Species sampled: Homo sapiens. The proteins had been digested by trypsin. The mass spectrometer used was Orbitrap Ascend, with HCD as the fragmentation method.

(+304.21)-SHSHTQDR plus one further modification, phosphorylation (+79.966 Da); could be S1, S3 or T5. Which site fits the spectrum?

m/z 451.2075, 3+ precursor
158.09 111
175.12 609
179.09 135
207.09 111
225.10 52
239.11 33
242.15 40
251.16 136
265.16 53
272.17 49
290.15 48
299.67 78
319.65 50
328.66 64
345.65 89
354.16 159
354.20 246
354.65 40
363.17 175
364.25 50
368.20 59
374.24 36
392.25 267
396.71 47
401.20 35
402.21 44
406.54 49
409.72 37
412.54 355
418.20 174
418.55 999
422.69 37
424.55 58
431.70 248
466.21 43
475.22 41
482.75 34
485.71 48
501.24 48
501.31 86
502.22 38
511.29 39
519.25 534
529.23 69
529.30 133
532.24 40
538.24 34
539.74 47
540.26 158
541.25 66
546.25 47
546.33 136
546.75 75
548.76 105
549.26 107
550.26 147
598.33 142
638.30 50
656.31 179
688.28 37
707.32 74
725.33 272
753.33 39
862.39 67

The site that agrees with b2(2+) at 265.16, b1 at 392.25 and b2 at 529.30 is S3 and not S1. The site that agrees with y5(2+) at 328.66, y4 at 519.25 and y5 at 656.31 is S3 and not T5. Modification site S3, peptide (+304.21)-SHS(+79.97)HTQDR.

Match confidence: very high, 99%
Explained peaks: 175.12 -> y1; 290.15 -> y2; 418.20 -> y3; 519.25 -> y4; 656.31 -> y5; 328.66 -> y5(2+); 392.25 -> b1; 529.30 -> b2; 265.16 -> b2(2+); 158.09 -> y1-NH3; 501.24 -> y4-H2O; 502.22 -> y4-NH3; 638.30 -> y5-H2O; 319.65 -> y5-H2O(2+); 725.33 -> y6-H3PO4; 363.17 -> y6-H3PO4(2+); 862.39 -> y7-H3PO4; 431.70 -> y7-H3PO4(2+); 511.29 -> b2-H2O; 598.33 -> b3-H3PO4; 299.67 -> b3-H3PO4(2+); 368.20 -> b4-H3PO4(2+); 482.75 -> b6-H3PO4(2+); 540.26 -> b7-H3PO4(2+); 364.25 -> a1; 501.31 -> a2; 418.55 -> parent-H3PO4(3+); 239.11 -> int. HT